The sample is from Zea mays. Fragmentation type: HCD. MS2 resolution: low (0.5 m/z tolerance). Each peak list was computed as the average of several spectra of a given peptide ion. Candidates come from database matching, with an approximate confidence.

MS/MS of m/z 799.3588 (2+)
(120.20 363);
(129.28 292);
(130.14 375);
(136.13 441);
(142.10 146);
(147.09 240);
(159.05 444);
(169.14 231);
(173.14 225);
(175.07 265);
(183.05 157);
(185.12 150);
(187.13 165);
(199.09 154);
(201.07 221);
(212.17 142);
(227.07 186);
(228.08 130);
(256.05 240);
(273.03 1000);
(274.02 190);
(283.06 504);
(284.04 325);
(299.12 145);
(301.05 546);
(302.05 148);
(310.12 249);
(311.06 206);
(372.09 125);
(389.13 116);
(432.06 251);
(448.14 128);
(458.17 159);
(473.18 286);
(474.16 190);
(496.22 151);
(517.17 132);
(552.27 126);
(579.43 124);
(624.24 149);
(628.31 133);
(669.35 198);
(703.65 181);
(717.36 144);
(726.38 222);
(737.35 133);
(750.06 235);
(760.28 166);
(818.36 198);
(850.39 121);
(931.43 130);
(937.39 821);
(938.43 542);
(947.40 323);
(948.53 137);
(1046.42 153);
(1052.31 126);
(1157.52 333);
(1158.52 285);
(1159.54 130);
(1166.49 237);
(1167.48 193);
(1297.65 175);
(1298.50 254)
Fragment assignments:
- y1, 147.09
- y2, 310.12
- y3, 473.18
- y5, 669.35
- y6, 726.38
- y8, 937.39
- y9, 1052.31
- y10, 1166.49
- y11, 1297.65
- b2, 301.05
- b3, 432.06
- b2-H2O, 283.06
- a2, 273.03
- imm(Y), 136.13
- imm(W), 159.05
- y8 isotope, 938.43
- y10 isotope, 1167.48
Match: NWMNDPNGPVYYK [firm]
Modifications: none
Monoisotopic mass: 1596.7031 Da
Share of listed intensity explained: 42%